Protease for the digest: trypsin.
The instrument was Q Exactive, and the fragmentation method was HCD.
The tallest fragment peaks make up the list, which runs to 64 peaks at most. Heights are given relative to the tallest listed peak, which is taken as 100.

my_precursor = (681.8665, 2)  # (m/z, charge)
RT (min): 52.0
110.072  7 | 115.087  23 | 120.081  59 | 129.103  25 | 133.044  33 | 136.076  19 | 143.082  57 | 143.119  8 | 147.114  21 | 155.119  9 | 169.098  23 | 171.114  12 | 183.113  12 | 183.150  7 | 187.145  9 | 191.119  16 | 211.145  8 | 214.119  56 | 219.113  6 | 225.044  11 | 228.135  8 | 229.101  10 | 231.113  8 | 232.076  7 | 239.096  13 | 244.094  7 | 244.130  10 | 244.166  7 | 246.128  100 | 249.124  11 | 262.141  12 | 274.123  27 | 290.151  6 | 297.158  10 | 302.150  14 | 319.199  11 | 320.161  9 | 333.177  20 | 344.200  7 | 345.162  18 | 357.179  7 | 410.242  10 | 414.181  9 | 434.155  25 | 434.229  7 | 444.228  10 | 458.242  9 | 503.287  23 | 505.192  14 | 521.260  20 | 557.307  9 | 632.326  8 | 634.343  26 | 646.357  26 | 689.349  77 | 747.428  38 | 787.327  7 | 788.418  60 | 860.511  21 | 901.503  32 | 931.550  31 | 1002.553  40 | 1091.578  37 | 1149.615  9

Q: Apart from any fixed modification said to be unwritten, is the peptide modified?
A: Modifications to report: none.

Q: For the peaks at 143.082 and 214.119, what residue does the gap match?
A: The spacing comes out at 71.037. That corresponds to alanine (A), residue mass 71.037.

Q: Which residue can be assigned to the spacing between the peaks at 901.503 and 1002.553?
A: gap=101.050; residue=threonine (T); residue mass=101.048

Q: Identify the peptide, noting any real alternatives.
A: AAAFTLVGEGLADK (confidence 0.99)

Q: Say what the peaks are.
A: a2 at 115.087; F immonium at 120.081; y1-H2O at 129.103; b2 at 143.082; internal-GL-CO at 143.119; y1 at 147.114; internal-GL at 171.114; internal-AF-CO at 191.119; b3 at 214.119; internal-AF at 219.113; internal-FT-H2O at 231.113; internal-GEG at 244.094; y2-H2O at 244.130; internal-FT at 249.124; y2 at 262.141; internal-AAF at 290.151; internal-AFT-H2O at 302.150; internal-AFT at 320.161; y3 at 333.177; internal-GEGL at 357.179; b5-H2O at 444.228; y5 at 503.287; b6-H2O at 557.307; y6 at 632.326; y13^2+ at 646.357; y7 at 689.349; y8 at 788.418; y9 at 901.503; y10 at 1002.553; y11 at 1149.615
Likely interfering peptide: C(+57.02)LC(+57.02)AILLSDTAK, charge 2, m/z 682.85; its peaks: b2 at 274.123; y3 at 319.199; b3 at 434.155; y4 at 434.229; b4 at 505.192; y5 at 521.260; y6 at 634.343; y7 at 747.428; y8 at 860.511; y9 at 931.550; y10 at 1091.578